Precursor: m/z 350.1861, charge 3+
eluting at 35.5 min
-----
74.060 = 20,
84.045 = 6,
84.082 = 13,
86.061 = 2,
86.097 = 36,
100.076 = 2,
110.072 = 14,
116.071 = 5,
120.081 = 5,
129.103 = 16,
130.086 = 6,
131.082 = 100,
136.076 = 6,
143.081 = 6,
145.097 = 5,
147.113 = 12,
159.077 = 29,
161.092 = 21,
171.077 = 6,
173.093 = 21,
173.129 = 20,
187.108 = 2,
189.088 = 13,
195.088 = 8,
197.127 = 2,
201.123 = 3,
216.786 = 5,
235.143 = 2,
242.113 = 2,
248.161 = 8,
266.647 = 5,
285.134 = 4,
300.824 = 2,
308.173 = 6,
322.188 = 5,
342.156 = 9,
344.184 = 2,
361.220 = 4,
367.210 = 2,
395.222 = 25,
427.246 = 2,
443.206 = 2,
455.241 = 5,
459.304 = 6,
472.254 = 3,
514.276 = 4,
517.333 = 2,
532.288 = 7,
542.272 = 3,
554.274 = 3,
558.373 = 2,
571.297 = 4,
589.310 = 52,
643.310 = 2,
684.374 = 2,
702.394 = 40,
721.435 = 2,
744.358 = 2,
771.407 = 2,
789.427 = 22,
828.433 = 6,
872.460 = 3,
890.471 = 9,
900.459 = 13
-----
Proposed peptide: SATSLGHFTK
Conf.: firm, 99%
Chemical formula: C46H73N13O15; Precursor mass error: +1.5 ppm; Measured neutral mass: 1047.536 Da; Order taken from the database: S1-A2, H7-F8
Matched peaks:
- 131.082: a2
- 589.310: y5
- 702.394: y6
- 86.097: imm. L/I
- 159.077: b2
- 789.427: y7
- 173.093: int. AT
- 161.092: int. TS-CO
- 173.129: int. SL-CO
- 74.060: y1²⁺
- 129.103: y1-H2O
- 110.072: imm. H
- 84.082: imm. K-NH3
- 189.088: int. TS
- 147.113: y1
- 890.471: y8
- 342.156: int. GHF
- 195.088: int. GH
- 248.161: y2
- 532.288: y4
- 130.086: y1-NH3
- 308.173: int. LGH
- 171.077: int. TS-H2O
- 116.071: y2-NH3²⁺
- 120.081: imm. F
- 455.241: int. LGHF
- 266.647: y4²⁺
- 145.097: int. AT-CO
- 571.297: y5-H2O
- 285.134: int. HF
- 514.276: y4-H2O
- 472.254: y9-H2O²⁺
- 201.123: int. SL
- 872.460: y8-H2O
- 771.407: y7-H2O
- 242.113: b3-H2O
- 443.206: int. GHFT
- 344.184: precursor-H2O³⁺

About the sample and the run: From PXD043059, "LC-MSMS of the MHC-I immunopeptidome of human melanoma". Sampled organism(s): Homo sapiens. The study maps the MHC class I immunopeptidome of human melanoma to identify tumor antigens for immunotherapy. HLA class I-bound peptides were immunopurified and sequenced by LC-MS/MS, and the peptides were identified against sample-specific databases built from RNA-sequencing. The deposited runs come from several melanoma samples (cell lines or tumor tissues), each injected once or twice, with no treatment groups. Experimental condition: extract: MHC class I immunoprecipitated peptides. Measurement was carried out with no protease digestion. MS/MS acquired on orbitrap.